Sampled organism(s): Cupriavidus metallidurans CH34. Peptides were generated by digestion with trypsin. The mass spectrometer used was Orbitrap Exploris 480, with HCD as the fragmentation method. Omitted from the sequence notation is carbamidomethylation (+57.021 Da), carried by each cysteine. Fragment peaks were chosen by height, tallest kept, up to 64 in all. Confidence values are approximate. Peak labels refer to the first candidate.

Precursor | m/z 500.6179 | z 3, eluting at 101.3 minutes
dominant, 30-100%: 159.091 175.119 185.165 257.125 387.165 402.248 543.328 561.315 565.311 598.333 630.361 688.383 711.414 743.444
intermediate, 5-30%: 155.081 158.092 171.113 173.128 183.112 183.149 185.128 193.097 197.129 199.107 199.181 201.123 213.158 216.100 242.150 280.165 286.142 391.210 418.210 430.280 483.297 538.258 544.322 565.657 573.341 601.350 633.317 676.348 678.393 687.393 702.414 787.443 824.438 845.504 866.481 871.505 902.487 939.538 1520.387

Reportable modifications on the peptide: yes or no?
Nope.

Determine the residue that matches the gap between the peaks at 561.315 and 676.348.
Subtraction gives 115.033, which matches the residue mass of aspartate (D) (115.027).

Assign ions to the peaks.
175.119 -> y1+ +R, 430.280 -> y4+ +GVV, 561.315 -> y5+ +M, 676.348 -> y6+ +D, 483.297 -> b4+, 598.333 -> b5+ +D, 711.414 -> b6+ +L, 939.538 -> b8+ +ID, 158.092 -> y1-NH3+

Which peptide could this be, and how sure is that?
RLNVDLIDMGVVR
Confidence in the match: confident, 99%

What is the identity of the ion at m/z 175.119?
mz=175.119; ion=y1+; description=the last residue (R), charge 1+

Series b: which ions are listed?
b4, b5, b6 and b8.

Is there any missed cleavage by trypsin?
1; cleavage was missed after R1.

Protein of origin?
Molybdopterin molybdenumtransferase (moeA, Q1LKK6), residues 232 to 244.